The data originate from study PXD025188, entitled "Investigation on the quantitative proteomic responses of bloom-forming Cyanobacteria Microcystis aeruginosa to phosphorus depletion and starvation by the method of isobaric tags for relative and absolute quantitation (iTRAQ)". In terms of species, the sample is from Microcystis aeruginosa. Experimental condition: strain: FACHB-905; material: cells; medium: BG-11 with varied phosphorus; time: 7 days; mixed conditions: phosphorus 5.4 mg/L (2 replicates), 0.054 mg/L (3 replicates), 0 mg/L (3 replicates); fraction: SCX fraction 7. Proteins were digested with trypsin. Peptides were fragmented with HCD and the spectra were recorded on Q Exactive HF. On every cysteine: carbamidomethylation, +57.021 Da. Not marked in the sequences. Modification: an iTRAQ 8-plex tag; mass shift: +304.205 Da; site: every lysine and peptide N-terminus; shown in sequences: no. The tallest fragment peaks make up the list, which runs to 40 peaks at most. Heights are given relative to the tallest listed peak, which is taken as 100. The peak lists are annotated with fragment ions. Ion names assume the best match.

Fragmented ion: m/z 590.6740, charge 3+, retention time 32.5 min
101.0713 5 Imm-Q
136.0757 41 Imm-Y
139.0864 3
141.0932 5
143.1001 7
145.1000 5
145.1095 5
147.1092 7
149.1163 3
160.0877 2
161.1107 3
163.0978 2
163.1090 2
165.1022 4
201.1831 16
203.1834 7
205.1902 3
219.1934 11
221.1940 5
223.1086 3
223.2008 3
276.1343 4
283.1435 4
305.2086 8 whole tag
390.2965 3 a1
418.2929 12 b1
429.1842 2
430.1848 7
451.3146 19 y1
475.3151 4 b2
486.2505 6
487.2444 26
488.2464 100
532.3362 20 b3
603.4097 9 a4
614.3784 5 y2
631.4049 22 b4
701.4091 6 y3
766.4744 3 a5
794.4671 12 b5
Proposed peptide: LGGVYFQSYK - high
Molecular formula: C70[13C]14H128N18[15N]2O21; Calculated mass: 1768.9973 Da; Cleavages seen: 8 of 9; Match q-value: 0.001; Observed mass: 1769.000 Da